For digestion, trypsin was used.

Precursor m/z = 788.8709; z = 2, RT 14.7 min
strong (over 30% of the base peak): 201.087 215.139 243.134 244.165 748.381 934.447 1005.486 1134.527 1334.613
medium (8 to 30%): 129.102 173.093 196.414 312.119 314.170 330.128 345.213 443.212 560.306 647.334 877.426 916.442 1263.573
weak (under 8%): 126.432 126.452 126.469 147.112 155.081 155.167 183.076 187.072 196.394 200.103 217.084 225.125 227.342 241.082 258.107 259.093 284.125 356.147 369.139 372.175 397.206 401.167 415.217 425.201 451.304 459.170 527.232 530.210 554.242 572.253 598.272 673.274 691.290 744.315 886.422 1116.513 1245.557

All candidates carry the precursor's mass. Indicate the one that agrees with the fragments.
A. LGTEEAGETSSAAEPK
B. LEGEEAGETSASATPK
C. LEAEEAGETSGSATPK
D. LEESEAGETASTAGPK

Answer: C

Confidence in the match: 0.99
Annotation: y1-18 at 129.102, y1 at 147.112, internal AT-18 at 155.081, internal AT at 173.093, internal EA-18 at 183.076, internal GE at 187.072, internal EA at 201.087, a2 at 215.139, b2-18 at 225.125, internal EE-18 at 241.082, b2 at 243.134, y2 at 244.165, internal EAG at 258.107, internal EE at 259.093, internal EAE-18 at 312.119, b3 at 314.170, internal EAE at 330.128, y3 at 345.213, internal AEEA at 401.167, a4 at 415.217, b4-18 at 425.201, b4 at 443.212, internal EAEE at 459.170, b5-18 at 554.242, y6 at 560.306, b5 at 572.253, y7 at 647.334, y8 at 748.381, y9 at 877.426, y10-18 at 916.442, y10 at 934.447, y11 at 1005.486, y12-18 at 1116.513, y12 at 1134.527, y13-18 at 1245.557, y13 at 1263.573, y14 at 1334.613